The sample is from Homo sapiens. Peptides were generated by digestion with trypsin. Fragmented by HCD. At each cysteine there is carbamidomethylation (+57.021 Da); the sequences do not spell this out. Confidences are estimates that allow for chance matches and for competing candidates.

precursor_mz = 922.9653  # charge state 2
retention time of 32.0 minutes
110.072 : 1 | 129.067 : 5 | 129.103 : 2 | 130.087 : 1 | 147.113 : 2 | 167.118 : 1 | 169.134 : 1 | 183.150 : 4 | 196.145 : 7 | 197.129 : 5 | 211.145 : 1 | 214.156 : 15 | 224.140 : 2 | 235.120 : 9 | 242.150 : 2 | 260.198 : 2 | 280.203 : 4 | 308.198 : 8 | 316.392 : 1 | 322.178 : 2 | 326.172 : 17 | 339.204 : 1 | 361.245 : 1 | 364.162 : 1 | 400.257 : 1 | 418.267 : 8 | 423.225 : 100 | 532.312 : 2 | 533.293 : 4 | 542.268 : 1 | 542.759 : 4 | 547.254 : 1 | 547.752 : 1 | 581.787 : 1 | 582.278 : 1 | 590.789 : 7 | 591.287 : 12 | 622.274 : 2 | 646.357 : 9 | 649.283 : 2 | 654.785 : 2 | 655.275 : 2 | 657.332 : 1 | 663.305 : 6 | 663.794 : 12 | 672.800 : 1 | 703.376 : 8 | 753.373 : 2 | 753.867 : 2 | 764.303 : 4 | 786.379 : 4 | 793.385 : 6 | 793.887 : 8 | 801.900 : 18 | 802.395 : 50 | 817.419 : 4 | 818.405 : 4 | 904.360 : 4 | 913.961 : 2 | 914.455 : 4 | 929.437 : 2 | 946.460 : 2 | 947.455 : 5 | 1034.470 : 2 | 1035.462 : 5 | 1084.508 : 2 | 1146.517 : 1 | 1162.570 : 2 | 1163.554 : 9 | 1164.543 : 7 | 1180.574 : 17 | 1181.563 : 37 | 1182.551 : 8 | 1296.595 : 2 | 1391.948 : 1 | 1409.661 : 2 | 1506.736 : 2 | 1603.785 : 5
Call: QIPPLDPHEN[Deamidated]GNNGTIK (very likely); or QIPPLDPHENGNN[Deamidated]GTIK (long shot)
Calculated monoisotopic mass: 1843.9064 Da | From protein: Ras-related protein Rab-31 (RAB31, Q13636) | Location: 166-182 | Protein's organism: Homo sapiens | Order not fixed by the main ion series: Q1-I2
Ion assignments under the best match: imm H at 110.072, y1-H2O at 129.103, y1-NH3 at 130.087, y1 at 147.113, IP-CO internal at 183.150, IP internal at 211.145, a2 at 214.156, b2-H2O at 224.140, PH internal at 235.120, b2 at 242.150, y2 at 260.198, IPP internal at 308.198, b3-NH3 at 322.178, PLD internal at 326.172, b3 at 339.204, y3 at 361.245, PHE internal at 364.162, y4-H2O at 400.257, y4 at 418.267, PPLD internal at 423.225, y5 at 532.312, y10^2 at 542.759, y11-H2O^2 at 582.278, y11^2 at 591.287, y6 at 646.357, y7 at 703.376, y14^2 at 753.867, y15-H2O^2 at 793.385, y15-NH3^2 at 793.887, y15^2 at 802.395, y8 at 818.405, precursor-H2O^2 at 913.961, precursor-NH3^2 at 914.455, y9-H2O at 929.437, y9 at 947.455, y10 at 1084.508, y11-H2O at 1163.554, y11-NH3 at 1164.543, y11 at 1181.563, b11-NH3 at 1182.551, y12 at 1296.595, y13 at 1409.661, y14 at 1506.736, y15 at 1603.785